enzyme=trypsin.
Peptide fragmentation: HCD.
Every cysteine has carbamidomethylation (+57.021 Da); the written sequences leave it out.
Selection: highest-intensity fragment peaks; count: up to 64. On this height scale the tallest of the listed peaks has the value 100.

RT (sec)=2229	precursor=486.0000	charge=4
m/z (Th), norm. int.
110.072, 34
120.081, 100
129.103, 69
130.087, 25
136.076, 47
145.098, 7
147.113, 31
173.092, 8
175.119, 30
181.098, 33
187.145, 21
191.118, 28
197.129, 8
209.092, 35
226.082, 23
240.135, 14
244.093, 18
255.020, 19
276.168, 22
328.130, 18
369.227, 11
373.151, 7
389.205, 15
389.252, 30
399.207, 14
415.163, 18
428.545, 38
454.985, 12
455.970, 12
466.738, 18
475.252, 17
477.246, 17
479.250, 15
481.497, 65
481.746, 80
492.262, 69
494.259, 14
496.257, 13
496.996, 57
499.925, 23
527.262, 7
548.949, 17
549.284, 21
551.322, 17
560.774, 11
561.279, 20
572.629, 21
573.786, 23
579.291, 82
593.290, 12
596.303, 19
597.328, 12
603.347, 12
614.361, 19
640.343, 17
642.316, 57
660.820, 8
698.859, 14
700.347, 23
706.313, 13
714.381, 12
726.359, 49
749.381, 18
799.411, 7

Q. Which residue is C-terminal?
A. Lysine [K].

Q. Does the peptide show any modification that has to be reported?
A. None.

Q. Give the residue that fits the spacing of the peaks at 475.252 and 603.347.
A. Gap 128.095: lysine (K), residue mass 128.095.

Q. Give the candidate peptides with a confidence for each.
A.
1) QPAFTIHVDEAEKEAQK (0.99)

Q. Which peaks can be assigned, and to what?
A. 120.081 (imm F), 481.746 (p-NH3++++), 129.103 (y1-H2O+), 481.497 (p-H2O++++), 642.316 (y11++), 428.545 (y11+++), 209.092 (b2-NH3+), 110.072 (imm H), 147.113 (y1+), 130.087 (y1-NH3+), 573.786 (y10++), 499.925 (y13+++), 549.284 (y14+++ iso1), 572.629 (y15+++), 749.381 (y13++), 466.738 (y8++), 548.949 (y14+++), 475.252 (y4+), 640.343 (b6-H2O+), 389.205 (b7-H2O++), 698.859 (y12++), 496.257 (b9-H2O++), 603.347 (y5+), 714.381 (y6-H2O+), 560.774 (b10-H2O++), 660.820 (b12-H2O++), 527.262 (b5-H2O+)

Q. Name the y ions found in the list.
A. y1, y4, y5, y8, y10, y11, y12, y13, y14 and y15.

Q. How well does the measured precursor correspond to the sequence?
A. Theory gives m/z 485.9983; the error is then +3.6 ppm.

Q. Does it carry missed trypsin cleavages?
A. After K13; 1 in total.

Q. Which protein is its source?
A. Cyclin-A2 (CCNA2, P20248), residues 96 to 112.